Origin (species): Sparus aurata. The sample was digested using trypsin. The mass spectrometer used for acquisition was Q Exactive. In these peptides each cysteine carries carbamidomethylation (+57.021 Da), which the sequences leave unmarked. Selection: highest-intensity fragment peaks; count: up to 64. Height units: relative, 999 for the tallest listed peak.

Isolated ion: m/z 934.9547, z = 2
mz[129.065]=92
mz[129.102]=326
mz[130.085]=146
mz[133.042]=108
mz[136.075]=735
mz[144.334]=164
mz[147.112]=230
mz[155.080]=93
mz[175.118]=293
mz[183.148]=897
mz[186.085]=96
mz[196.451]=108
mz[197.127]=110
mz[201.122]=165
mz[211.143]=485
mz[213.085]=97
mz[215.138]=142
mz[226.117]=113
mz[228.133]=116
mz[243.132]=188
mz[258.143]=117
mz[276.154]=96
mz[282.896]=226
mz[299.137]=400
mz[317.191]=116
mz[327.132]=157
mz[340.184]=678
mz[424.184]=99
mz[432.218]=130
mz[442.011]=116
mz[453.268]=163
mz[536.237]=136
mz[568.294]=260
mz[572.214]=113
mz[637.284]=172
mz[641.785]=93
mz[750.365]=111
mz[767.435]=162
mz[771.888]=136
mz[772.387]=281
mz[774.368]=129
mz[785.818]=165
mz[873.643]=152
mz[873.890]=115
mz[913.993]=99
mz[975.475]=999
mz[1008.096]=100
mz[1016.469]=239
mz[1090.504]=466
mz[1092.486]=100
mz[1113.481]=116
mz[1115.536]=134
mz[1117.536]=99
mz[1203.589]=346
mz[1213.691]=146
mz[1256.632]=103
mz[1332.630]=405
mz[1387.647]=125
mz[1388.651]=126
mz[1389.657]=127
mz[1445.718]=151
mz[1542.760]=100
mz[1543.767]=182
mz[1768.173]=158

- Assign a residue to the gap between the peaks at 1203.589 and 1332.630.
  A residue mass of 129.043, that of glutamate (E), matches the observed gap of 129.041.

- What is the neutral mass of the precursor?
  1867.895 Da. Working: subtract the proton mass 1.00728 from the m/z, then multiply by 2.

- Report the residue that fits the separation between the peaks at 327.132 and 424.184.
  With a residue mass of 97.053, proline (P) matches the gap of 97.052.

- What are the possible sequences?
  1. YYPIEIDPQLTMEEK - confident

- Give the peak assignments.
  975.475: y8, 136.075: imm Y, 340.184: int PIE, 1090.504: y9, 1332.630: y11, 299.137: a2, 1203.589: y10, 129.102: y1-18, 568.294: int PIEID, 147.112: y1, 1543.767: y13 iso1, 637.284: y5, 453.268: int PIEI, 327.132: b2, 1445.718: y12, 130.085: y1-17, 536.237: y4, 771.888: y13^2, 258.143: y2-18, 750.365: y6, 1542.760: y13, 424.184: b3, 276.154: y2
Probable second peptide in the scan: QHNTFENDIQALSGQVNQVQDDAAR (3+, m/z 933.44): 175.118: y1, 317.191: y3, 432.218: y4, 774.368: y7, 1016.469: y9, 1115.536: y10, 1387.647: y13